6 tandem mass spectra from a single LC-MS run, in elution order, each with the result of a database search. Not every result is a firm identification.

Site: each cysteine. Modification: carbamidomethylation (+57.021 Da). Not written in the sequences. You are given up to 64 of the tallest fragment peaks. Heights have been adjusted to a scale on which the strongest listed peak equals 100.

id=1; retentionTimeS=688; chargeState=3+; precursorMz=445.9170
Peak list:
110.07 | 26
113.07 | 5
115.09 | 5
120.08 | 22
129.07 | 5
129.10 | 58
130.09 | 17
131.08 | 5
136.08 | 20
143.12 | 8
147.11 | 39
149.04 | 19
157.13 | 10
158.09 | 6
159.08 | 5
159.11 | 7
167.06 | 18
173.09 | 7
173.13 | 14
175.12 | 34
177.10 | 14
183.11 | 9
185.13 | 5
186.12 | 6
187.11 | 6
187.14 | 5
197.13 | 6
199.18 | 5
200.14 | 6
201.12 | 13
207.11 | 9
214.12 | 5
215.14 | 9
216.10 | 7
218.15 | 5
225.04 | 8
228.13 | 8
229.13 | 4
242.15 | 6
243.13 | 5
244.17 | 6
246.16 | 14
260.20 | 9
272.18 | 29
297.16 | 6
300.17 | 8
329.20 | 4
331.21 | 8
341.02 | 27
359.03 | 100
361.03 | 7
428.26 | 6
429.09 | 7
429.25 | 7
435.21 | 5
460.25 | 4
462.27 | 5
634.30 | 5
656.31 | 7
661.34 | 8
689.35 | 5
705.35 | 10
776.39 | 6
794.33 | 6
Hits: unassigned

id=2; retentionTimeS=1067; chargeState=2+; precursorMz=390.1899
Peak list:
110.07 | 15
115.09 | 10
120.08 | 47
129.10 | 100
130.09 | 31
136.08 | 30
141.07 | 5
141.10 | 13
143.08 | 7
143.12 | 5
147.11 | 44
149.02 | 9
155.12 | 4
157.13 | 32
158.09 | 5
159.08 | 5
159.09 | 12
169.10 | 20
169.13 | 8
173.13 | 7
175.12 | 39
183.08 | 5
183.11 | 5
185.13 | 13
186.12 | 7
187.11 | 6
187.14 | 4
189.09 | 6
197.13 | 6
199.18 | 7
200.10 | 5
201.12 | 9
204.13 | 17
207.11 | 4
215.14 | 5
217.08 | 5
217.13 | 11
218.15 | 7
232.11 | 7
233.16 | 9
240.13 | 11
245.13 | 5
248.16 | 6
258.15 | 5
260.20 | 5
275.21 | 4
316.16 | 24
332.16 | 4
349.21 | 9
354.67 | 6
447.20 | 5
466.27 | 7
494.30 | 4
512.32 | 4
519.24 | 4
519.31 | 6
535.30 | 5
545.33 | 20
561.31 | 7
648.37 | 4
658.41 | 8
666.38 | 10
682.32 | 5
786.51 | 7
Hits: none found

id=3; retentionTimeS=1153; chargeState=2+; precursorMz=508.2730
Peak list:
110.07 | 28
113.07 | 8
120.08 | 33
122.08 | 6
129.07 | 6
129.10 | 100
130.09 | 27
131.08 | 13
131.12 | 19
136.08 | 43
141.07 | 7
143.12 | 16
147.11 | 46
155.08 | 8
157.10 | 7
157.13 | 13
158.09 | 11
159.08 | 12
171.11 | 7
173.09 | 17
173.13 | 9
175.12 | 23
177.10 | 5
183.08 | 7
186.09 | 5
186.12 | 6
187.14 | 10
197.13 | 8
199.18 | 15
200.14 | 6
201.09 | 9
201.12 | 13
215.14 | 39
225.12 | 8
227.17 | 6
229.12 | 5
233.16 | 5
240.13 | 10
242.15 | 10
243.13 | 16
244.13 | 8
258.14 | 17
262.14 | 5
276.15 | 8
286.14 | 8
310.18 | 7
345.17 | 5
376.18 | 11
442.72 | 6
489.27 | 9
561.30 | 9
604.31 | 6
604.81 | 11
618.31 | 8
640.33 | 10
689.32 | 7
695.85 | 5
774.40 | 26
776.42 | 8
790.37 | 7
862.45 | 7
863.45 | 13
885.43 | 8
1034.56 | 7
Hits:
1. LQGVEINDK - 95%
Formula: C43H74N12O16
Mass error: -3.1 ppm
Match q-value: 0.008
Fragment matches: y1-H2O 129.10, y1-NH3 130.09, y1 147.11, b2-NH3 225.12, b2 242.15, y2 262.14, int GVE 286.14, y3 376.18, y8-H2O++ 442.72, y4 489.27, y5 618.31, y7 774.40, y8-NH3 885.43

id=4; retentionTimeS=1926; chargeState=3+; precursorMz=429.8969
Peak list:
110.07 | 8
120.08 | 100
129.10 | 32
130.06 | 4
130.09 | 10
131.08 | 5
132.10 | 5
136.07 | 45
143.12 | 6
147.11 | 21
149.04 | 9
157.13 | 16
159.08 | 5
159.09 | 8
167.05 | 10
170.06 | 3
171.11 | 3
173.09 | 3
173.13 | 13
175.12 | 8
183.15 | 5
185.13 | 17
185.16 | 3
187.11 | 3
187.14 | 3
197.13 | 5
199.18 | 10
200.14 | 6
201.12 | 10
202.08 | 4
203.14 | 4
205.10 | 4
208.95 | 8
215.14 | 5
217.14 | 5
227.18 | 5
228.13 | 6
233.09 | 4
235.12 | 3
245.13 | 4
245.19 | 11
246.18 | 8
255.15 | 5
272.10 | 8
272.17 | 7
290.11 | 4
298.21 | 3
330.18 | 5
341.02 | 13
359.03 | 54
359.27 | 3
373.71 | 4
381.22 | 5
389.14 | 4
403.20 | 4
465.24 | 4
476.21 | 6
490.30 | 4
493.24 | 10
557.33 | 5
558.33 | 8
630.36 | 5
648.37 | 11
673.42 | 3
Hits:
1. KSNYFGTMLVK - 95%
Formula: C59H94N14O16S
Mass error: -0.3 ppm
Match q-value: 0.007
Fragment matches: imm. F 120.08, y1-H2O 129.10, y1-NH3 130.09, imm. Y 136.07, y1 147.11, y2 246.18, int GTM-H2O 272.10, int GTM 290.11, b3 330.18, y3 359.27, int GTML 403.20, a4 465.24, b4-NH3 476.21, y4 490.30, b4 493.24, y6-H2O 630.36, y6 648.37

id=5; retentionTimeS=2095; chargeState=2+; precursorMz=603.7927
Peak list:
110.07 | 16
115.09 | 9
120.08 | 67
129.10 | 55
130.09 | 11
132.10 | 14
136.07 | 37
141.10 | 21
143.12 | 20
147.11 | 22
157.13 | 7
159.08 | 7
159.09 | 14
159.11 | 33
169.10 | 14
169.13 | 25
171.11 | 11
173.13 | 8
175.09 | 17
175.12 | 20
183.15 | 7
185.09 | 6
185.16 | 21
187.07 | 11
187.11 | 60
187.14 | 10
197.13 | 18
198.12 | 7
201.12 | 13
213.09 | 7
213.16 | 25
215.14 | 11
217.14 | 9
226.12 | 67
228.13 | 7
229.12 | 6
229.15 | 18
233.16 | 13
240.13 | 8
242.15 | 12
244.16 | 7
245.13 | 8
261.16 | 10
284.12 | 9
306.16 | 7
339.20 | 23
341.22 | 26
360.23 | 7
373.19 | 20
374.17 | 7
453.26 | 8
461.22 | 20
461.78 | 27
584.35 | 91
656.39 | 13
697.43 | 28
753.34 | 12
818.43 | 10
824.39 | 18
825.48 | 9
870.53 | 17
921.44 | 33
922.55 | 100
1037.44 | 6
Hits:
1. ADVPAGDWTFK - 90%
Formula: C56H79N13O17
Mass error: -0.7 ppm
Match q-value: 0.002
Fragment matches: imm. F 120.08, y1-H2O 129.10, y1-NH3 130.09, y1 147.11, a2 159.08, imm. W 159.09, b2 187.07, y8++ 461.22, y6 753.34, y7 824.39, y8 921.44

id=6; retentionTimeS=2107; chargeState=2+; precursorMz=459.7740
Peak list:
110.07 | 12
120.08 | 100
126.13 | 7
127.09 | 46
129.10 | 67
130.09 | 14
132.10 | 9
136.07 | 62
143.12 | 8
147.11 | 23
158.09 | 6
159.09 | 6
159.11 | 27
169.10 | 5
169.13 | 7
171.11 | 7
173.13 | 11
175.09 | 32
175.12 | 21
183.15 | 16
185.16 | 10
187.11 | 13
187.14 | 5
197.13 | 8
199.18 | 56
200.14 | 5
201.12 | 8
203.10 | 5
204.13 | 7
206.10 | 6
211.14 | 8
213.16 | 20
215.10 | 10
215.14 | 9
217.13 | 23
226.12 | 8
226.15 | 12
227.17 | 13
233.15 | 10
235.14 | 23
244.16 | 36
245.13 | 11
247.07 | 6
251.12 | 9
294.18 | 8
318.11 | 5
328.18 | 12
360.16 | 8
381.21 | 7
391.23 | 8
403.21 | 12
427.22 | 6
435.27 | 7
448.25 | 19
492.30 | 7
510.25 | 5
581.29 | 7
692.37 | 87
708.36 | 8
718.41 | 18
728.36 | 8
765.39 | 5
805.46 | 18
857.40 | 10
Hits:
1. IIGAEFIR - 35%
2. something unlisted - 65%
Fragment matches: imm. F 120.08, y1-NH3 158.09, y1 175.12, a2 199.18, b2 227.17, y3 435.27, y6 692.37, y7 805.46

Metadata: Experimental condition: organism: human gut metagenome; material: feces (ex vivo cultured gut microbiota). The proteins were cleaved with trypsin. Spectra were recorded on Orbitrap Exploris 480 using HCD fragmentation.